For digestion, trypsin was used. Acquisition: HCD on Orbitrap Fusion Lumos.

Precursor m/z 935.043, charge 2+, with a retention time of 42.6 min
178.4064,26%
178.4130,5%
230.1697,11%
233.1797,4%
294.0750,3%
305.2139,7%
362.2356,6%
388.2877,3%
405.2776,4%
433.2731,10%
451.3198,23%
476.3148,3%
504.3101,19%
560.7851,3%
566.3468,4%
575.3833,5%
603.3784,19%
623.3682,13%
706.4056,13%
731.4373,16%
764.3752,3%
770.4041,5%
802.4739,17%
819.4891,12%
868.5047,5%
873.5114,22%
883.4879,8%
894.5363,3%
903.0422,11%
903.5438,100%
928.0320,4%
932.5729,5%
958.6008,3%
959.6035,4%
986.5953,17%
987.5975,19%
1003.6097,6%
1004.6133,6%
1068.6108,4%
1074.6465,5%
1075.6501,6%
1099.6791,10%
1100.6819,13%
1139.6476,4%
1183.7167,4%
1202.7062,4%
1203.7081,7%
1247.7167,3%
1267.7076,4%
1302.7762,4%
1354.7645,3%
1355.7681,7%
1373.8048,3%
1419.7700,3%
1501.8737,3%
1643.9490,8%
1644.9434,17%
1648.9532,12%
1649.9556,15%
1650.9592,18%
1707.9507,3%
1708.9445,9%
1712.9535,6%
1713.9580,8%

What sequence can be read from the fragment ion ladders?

Precursor m/z 935.043, charge 2+, neutral mass 1868.071 Da.

The y series is read from the C-terminus and starts from water plus a proton (19.018):
y1 451.3198: +432.3020 = K(+304.21)
y2 566.3468: +115.0270 = D
y3 623.3682: +57.0214 = G
y4 770.4041: +147.0359 = M(+15.99)
y5 883.4879: +113.0838 = L/I
Gap between the last y ion and the whole peptide (MH+): 985.59 = residues not identified by this step

b fragments, read from the N-terminus, starting with one proton (1.007):
b1 362.2356: +361.2283 = G with the terminal +304.21
b2 433.2731: +71.0375 = A
b3 504.3101: +71.0370 = A
b4 603.3784: +99.0683 = V
b5 731.4373: +128.0589 = Q
b6 802.4739: +71.0366 = A
b7 873.5114: +71.0375 = A
b8 986.5953: +113.0839 = L/I
b9 1099.6791: +113.0838 = L/I

The peptide [+304.2071]-GAAVQAAILM[+15.9949]GDK[+304.2071] is the match, with a theoretical mass of 1868.069 Da. The masses do not tell L from I, so that choice is not read from the ladders.

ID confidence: confident
Ion assignments: 451.3198 y1, 873.5114 b7, 987.5975 b8 M+1, 504.3101 b3, 603.3784 b4, 986.5953 b8, 802.4739 b6, 731.4373 b5, 623.3682 y3, 706.4056 y4-CH4SO, 819.4891 y5-CH4SO, 903.0422 precursor-CH4SO^2+, 433.2731 b2, 1099.6791 b9, 883.4879 y5, 305.2139 intact tag, 362.2356 b1, 1075.6501 y8-CH4SO M+1, 1004.6133 y7-CH4SO M+1, 1003.6097 y7-CH4SO, 575.3833 a4, 932.5729 y6-CH4SO, 770.4041 y4, 1074.6465 y8-CH4SO, 1202.7062 y9-CH4SO, 405.2776 a2, 566.3468 y2, 476.3148 a3, 958.6008 a8, 1354.7645 b12-CH4SO